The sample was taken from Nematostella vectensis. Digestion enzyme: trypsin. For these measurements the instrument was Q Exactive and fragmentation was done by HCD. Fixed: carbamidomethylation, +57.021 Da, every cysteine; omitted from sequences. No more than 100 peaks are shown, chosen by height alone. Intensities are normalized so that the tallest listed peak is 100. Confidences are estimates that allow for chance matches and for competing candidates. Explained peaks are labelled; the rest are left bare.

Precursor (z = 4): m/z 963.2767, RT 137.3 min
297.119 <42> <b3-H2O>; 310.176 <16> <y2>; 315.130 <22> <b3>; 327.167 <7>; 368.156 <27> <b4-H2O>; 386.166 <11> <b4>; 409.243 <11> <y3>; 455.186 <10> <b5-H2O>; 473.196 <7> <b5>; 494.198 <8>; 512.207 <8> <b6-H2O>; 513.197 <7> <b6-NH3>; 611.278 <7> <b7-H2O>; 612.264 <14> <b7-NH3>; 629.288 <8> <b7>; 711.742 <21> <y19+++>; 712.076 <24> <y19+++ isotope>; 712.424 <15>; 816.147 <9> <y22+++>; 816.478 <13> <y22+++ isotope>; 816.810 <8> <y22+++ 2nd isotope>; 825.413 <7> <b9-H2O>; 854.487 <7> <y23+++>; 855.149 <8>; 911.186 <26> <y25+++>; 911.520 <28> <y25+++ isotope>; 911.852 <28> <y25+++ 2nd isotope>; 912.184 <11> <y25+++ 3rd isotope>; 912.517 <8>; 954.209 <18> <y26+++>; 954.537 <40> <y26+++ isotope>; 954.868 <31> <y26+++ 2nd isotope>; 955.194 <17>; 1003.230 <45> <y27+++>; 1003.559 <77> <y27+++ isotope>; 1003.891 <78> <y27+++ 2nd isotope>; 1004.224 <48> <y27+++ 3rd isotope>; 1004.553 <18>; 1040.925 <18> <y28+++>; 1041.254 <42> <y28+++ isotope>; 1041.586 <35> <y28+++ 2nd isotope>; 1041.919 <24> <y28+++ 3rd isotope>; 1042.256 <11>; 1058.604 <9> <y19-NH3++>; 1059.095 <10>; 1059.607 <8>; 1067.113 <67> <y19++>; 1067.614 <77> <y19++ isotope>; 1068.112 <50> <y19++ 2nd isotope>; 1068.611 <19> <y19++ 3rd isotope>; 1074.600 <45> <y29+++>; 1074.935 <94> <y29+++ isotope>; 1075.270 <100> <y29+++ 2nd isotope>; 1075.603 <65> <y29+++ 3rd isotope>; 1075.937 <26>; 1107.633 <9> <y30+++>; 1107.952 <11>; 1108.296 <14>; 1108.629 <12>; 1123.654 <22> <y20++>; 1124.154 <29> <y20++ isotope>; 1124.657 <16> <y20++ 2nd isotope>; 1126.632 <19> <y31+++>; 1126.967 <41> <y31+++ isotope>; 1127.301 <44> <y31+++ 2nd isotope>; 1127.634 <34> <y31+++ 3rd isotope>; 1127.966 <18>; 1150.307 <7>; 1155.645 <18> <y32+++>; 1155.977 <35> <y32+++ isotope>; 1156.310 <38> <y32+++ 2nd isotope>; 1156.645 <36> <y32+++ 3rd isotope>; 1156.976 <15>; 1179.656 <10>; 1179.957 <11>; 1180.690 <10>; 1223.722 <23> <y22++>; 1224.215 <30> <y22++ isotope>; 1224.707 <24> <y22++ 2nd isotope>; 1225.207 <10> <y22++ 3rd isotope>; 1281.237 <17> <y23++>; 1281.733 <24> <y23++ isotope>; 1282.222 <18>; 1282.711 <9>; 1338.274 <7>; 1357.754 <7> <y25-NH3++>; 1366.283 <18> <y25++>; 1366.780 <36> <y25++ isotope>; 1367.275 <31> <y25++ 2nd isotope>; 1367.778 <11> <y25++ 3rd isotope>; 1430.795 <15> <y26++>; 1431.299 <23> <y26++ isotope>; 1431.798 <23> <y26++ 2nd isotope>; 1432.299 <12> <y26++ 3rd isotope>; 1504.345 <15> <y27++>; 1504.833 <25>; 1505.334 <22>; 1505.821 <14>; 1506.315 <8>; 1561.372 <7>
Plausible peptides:
- EANASGVTLFEGLDSILPPSRPSGLPLRLPLQDVYK (prob. 90%)
Mods: none; Elemental formula: C174H281N45O53; Bond coverage: 15 of 35; Order not fixed by the main ion series: E1-N3, G12-L13, S15-I16, P18-D33, Y35-K36